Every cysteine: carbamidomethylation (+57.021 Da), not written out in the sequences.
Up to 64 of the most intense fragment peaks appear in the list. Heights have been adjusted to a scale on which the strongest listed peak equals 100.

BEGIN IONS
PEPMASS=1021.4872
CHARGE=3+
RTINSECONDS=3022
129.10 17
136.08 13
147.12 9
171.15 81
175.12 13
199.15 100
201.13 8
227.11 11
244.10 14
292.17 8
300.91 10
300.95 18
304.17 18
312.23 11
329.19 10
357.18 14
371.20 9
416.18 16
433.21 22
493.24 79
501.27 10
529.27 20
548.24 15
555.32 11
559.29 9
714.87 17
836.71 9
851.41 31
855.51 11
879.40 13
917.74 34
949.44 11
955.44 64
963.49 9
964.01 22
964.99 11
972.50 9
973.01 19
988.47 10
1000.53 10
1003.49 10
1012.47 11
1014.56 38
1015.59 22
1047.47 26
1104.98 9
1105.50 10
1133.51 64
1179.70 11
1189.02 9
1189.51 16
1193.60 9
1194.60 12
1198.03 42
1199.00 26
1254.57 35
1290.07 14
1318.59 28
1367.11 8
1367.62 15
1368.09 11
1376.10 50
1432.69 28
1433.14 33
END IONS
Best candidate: VVLN(+0.98)GALEGDYNDHIEFINREDDEER
Estimated confidence: 90%
Calculated mass: 3061.3901 Da | Precursor error: +16.2 ppm | Bond coverage: 14 of 25 | Protein's organism: Brochothrix thermosphacta | Order taken from the database: Y11-D13, H14-D22
Matched peaks:
m/z 175.12: y1
m/z 304.17: y2
m/z 433.21: y3
m/z 548.24: y4
m/z 851.41: y13 2+
m/z 1047.47: y16 2+
m/z 1104.98: y17 2+
m/z 1133.51: y18 2+
m/z 1198.03: y19 2+
m/z 1254.57: y20 2+
m/z 1290.07: y21 2+
m/z 1318.59: y22 2+
m/z 1376.10: y23 2+
m/z 917.74: y23 3+
m/z 955.44: y24 3+
m/z 199.15: b2
m/z 312.23: b3
m/z 555.32: b6
m/z 416.18: y3-NH3
m/z 1189.02: y19-H2O 2+
m/z 1189.51: y19-NH3 2+
m/z 1367.11: y23-H2O 2+
m/z 1367.62: y23-NH3 2+
m/z 171.15: a2
m/z 244.10: internal N(+0.98)GA
m/z 357.18: internal LN(+0.98)GA
m/z 136.08: Y immonium

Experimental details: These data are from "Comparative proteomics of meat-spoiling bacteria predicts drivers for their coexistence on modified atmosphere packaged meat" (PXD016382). Experimental condition: material: bacterial cells; medium: meat simulation medium; time: exponential growth phase. Digestion: trypsin. The peptide ions were fragmented by HCD; the mass spectrometer was Q Exactive HF-X.